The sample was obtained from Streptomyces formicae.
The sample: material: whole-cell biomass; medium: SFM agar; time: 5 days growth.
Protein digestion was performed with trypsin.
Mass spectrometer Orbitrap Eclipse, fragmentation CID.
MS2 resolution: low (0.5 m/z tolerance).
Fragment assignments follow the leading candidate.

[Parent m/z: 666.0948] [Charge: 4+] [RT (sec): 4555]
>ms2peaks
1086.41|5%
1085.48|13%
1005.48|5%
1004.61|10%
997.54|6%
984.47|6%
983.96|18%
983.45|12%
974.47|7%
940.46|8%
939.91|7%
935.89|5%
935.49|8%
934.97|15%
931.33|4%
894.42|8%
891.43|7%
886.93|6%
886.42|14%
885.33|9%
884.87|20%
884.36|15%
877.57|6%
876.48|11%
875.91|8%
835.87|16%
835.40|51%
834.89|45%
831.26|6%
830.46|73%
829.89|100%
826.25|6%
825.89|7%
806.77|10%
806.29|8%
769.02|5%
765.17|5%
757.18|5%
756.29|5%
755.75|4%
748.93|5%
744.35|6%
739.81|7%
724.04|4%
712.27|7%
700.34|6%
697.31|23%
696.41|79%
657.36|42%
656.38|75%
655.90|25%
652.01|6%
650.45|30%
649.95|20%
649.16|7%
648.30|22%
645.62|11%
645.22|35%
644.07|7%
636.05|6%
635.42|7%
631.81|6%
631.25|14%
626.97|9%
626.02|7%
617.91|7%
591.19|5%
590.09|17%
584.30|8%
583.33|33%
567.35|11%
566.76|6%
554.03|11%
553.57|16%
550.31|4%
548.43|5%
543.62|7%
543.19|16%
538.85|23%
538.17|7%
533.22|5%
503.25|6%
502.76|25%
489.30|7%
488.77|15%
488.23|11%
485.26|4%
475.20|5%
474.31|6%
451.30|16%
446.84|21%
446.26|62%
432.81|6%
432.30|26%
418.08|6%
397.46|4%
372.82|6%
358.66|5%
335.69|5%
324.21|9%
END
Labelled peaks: y3 418.08, y4 533.22, y8 997.54, y14++ 806.77, y15++ 835.40, y16++ 884.87, y16+++ 590.09, y17++ 934.97, y18++ 983.96, y18+++ 656.38, b2 583.33, b3 696.41, b5 894.42, b20+++ 829.89, b5-H2O 876.48, b2 M+1 584.30, b3 M+1 697.31, b5-H2O M+1 877.57
What it could be: {"(tmtpro)-YDIPTVGTSAHAFTLLHDNER": "99%"}
Modifications: a TMTpro tag on the N-terminus
Molecular formula: C112[13C]7H182N30[15N]2O37
Calculated monoisotopic mass: 2660.3519 Da
From protein: Nicotinate phosphoribosyltransferase (KY5_3057, A0A291Q9B2)
Residues: 206-226
Order not shown by the fragments: Y1-D2, T8-F13, T14-H17, N19-E20